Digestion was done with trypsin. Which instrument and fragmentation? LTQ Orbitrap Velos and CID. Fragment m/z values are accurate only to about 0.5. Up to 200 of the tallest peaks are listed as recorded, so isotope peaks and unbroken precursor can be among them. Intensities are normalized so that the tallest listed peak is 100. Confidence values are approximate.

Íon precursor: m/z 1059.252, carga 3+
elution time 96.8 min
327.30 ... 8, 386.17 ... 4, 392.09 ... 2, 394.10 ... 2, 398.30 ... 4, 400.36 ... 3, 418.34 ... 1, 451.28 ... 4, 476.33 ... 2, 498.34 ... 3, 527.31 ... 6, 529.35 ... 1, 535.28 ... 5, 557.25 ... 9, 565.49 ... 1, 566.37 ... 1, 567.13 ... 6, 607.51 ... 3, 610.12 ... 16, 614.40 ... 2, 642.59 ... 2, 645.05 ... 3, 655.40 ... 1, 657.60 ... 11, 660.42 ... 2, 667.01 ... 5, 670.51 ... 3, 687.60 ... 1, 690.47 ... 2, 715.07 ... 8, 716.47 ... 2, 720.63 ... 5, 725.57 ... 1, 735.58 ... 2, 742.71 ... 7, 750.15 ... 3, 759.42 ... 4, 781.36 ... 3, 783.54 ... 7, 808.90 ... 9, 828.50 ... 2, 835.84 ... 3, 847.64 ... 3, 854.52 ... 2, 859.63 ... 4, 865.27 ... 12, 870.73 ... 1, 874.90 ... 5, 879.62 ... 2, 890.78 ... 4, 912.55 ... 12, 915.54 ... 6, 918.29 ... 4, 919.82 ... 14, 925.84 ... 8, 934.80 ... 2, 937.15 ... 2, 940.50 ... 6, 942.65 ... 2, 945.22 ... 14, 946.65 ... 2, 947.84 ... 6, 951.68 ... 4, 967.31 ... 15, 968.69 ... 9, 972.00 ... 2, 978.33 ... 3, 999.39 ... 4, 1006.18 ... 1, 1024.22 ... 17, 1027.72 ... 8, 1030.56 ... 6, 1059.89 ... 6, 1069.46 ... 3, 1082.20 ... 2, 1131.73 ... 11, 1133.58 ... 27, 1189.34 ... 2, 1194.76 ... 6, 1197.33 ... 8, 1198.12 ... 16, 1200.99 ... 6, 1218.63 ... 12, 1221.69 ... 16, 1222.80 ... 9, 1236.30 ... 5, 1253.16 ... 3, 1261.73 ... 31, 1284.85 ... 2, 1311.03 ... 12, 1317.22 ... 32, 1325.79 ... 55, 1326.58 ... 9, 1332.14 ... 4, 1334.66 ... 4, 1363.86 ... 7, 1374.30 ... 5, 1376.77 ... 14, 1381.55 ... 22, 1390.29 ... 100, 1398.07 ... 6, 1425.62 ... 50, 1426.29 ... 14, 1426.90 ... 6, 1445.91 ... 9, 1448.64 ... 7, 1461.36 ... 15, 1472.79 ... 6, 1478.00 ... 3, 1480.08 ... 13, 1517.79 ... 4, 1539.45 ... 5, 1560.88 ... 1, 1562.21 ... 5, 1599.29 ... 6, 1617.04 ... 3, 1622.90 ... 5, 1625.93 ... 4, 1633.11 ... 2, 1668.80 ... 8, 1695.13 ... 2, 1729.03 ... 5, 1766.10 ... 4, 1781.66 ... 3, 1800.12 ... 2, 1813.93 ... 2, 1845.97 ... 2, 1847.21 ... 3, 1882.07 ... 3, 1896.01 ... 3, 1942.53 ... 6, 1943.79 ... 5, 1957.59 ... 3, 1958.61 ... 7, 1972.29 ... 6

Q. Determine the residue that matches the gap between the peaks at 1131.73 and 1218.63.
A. The gap amounts to 86.90; the matching residue is serine (S) at residue mass 87.03.

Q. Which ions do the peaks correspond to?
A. y1 +K(+304.21) at 451.28, y2 +R at 607.51, y5 +NVV at 919.82, y7 +PD at 1131.73, y8 +S at 1218.63, y8(2+) at 610.12, y12(2+) at 808.90, y13 +L at 1729.03, y13(2+) at 865.27, y15(2+) +LL at 978.33, y17(2+) +FY at 1133.58, y18(2+) +Q at 1197.33, y22(2+) at 1425.62, b4 at 327.30, b5 +A at 398.30, b6 +E at 527.31, b7 +Q at 655.40, b8 +Q at 783.54, b11 +QFY at 1221.69, b12 +L at 1334.66, b14 +LL at 1560.88, y10-H2O at 1426.90, y14-H2O(2+) at 912.55, b11 iso1 at 1222.80

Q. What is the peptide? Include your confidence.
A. (+42.01)-AAAAAEQQQFYLLLGNLLSPDNVVRK(+304.21)
Confidence: almost certain

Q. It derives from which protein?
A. Importin 5 (Ipo5, A0ABK0LAL4, Rattus norvegicus), residues 147 to 172.

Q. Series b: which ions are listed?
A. b4, b5, b6, b7, b8, b11, b12 and b14.

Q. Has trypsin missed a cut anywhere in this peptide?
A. 1 found, after R25.

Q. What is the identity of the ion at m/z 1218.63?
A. The annotation at m/z 1218.63 is y8, which stands for the last 8 residues (SPDNVVRK), charge 1+.